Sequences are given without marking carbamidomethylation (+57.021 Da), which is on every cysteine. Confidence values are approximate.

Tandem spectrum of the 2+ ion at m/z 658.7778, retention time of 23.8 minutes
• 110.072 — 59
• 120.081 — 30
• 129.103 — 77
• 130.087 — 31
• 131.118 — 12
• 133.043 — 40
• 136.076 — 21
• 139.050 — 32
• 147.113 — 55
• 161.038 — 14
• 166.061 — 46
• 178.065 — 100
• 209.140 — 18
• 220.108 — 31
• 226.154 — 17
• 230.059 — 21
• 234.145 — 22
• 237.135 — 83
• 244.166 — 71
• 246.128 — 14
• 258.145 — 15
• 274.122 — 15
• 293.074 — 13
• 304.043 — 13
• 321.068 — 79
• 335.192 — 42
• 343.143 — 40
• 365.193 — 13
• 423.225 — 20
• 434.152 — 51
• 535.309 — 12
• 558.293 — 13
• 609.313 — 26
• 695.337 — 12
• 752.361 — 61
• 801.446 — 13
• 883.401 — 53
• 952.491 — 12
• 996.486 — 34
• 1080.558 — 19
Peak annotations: 147.11 y(1), 234.15 y(2), 335.19 y(3), 535.31 y(5), 695.34 y(6), 752.36 y(7), 883.40 y(8), 996.49 y(9), 321.07 b(2), 434.15 b(3), 129.10 y(1)-H2O, 130.09 y(1)-NH3, 133.04 a(1), 293.07 a(2)
Peptide candidates:
1. CCLMGCSITSK | 0.99
Theoretical neutral mass: 1315.5393 Da
Explained intensity: 43%
Bonds covered: 8 of 10
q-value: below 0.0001
Protein's organism: Echinococcus multilocularis
Precursor neutral mass: 1315.541 Da
Residues the ladder does not order: S7-I8

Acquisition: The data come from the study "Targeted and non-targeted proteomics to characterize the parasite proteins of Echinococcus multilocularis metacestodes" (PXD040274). Source species: Echinococcus multilocularis. The sample: material: metacestode vesicle tissue; method: nanoLC C18, Q Exactive, data-dependent label-free. For digestion, trypsin was used. The fragments were produced by HCD.